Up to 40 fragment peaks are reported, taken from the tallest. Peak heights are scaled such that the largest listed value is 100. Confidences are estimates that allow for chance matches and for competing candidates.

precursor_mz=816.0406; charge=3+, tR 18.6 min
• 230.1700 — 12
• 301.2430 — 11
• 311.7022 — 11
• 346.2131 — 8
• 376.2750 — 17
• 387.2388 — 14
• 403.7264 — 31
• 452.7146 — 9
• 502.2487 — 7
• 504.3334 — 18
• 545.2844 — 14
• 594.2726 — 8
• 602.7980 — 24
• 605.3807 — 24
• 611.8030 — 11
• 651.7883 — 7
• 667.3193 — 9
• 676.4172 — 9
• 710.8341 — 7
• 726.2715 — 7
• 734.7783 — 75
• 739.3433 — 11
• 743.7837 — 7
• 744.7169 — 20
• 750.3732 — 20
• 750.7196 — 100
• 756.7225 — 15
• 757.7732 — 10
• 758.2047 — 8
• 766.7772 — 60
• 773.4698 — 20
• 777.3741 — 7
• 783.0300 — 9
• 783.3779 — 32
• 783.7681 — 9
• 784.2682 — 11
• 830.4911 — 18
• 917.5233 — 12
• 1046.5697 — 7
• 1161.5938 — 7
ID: [+229.1629]-RVHS[+79.9663]DVS[+79.9663]DDESGPATQK[+229.1629] - 99%
Formula: C89[13C]8H160N26[15N]2O41P2 | Theoretical neutral mass: 2445.0980 Da | Explained intensity: 38% | Backbone bonds with an ion: 12 of 16 | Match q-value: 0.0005 | Species: Danio rerio | Precursor neutral mass: 2445.100 Da | Residues whose order the peaks leave open: R1-H3, S4-D5, S7-D8
Fragment matches:
• 230.1700 — 12 = whole tag
• 301.2430 — 11 = unassigned
• 311.7022 — 11 = b3++
• 346.2131 — 8 = b4-H3PO4++
• 376.2750 — 17 = y1
• 387.2388 — 14 = y5++
• 403.7264 — 31 = b5-H3PO4++
• 452.7146 — 9 = b5++
• 502.2487 — 7 = b6++
• 504.3334 — 18 = y2
• 545.2844 — 14 = unassigned
• 594.2726 — 8 = b8-H3PO4++
• 602.7980 — 24 = unassigned
• 605.3807 — 24 = y3
• 611.8030 — 11 = unassigned
• 651.7883 — 7 = b9-H3PO4++
• 667.3193 — 9 = unassigned
• 676.4172 — 9 = y4
• 710.8341 — 7 = unassigned
• 726.2715 — 7 = unassigned
• 734.7783 — 75 = unassigned
• 739.3433 — 11 = unassigned
• 743.7837 — 7 = unassigned
• 744.7169 — 20 = unassigned
• 750.3732 — 20 = unassigned
• 750.7196 — 100 = unassigned
• 756.7225 — 15 = unassigned
• 757.7732 — 10 = unassigned
• 758.2047 — 8 = unassigned
• 766.7772 — 60 = unassigned
• 773.4698 — 20 = y5
• 777.3741 — 7 = unassigned
• 783.0300 — 9 = unassigned
• 783.3779 — 32 = p-H3PO4+++
• 783.7681 — 9 = unassigned
• 784.2682 — 11 = unassigned
• 830.4911 — 18 = y6
• 917.5233 — 12 = y7
• 1046.5697 — 7 = y8
• 1161.5938 — 7 = y9

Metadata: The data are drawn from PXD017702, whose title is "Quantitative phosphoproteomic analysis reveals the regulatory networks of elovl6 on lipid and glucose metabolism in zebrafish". Source species: Danio rerio. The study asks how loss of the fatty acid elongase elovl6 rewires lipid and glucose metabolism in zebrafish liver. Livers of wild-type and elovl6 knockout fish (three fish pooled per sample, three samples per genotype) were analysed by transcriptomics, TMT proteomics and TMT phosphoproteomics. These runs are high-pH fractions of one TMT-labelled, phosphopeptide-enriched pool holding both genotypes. Conditions of this sample: material: liver; extract: IMAC phosphopeptide enrichment; tmt mix: wild type and elovl6 knockout livers. Protein cleavage by trypsin. Recorded with HCD fragmentation (instrument: Q Exactive Plus).